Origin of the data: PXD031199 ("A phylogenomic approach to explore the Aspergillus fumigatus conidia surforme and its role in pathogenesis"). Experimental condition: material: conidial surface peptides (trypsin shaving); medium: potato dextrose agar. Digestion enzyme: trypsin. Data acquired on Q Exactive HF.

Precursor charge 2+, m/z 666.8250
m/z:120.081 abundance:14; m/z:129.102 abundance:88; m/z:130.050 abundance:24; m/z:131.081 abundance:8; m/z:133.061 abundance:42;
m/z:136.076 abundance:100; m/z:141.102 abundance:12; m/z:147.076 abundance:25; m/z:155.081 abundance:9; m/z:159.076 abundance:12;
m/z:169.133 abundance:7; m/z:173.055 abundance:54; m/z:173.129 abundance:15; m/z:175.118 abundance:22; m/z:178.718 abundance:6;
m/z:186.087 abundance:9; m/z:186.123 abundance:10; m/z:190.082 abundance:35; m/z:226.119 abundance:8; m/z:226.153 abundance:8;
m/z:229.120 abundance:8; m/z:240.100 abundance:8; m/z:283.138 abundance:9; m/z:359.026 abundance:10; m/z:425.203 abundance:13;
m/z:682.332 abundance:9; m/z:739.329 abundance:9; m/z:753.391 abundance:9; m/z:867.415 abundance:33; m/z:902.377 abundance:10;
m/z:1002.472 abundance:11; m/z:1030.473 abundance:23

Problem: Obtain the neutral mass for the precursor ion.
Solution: Neutral mass = 2 × (m/z − 1.00728) = 1331.635 Da.

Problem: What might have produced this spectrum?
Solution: KPPTEEANYLGN
Estimated confidence: 99%

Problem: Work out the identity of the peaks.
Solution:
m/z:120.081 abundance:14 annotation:none; m/z:129.102 abundance:88 annotation:none; m/z:130.050 abundance:24 annotation:none; m/z:131.081 abundance:8 annotation:none; m/z:133.061 abundance:42 annotation:y1+;
m/z:136.076 abundance:100 annotation:immonium Y; m/z:141.102 abundance:12 annotation:none; m/z:147.076 abundance:25 annotation:none; m/z:155.081 abundance:9 annotation:none; m/z:159.076 abundance:12 annotation:none;
m/z:169.133 abundance:7 annotation:none; m/z:173.055 abundance:54 annotation:y2-NH3+; m/z:173.129 abundance:15 annotation:none; m/z:175.118 abundance:22 annotation:none; m/z:178.718 abundance:6 annotation:none;
m/z:186.087 abundance:9 annotation:int(AN); m/z:186.123 abundance:10 annotation:none; m/z:190.082 abundance:35 annotation:y2+; m/z:226.119 abundance:8 annotation:none; m/z:226.153 abundance:8 annotation:b2+;
m/z:229.120 abundance:8 annotation:none; m/z:240.100 abundance:8 annotation:none; m/z:283.138 abundance:9 annotation:none; m/z:359.026 abundance:10 annotation:none; m/z:425.203 abundance:13 annotation:b8-H2O++;
m/z:682.332 abundance:9 annotation:b6+; m/z:739.329 abundance:9 annotation:none; m/z:753.391 abundance:9 annotation:b7+; m/z:867.415 abundance:33 annotation:b8+; m/z:902.377 abundance:10 annotation:none;
m/z:1002.472 abundance:11 annotation:none; m/z:1030.473 abundance:23 annotation:b9+

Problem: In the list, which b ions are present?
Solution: b2, b6, b7, b8 and b9.

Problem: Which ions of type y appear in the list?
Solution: y1 and y2.

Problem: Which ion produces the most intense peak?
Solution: The ion immonium Y gives the peak at m/z 136.076; it corresponds to the immonium ion of tyrosine.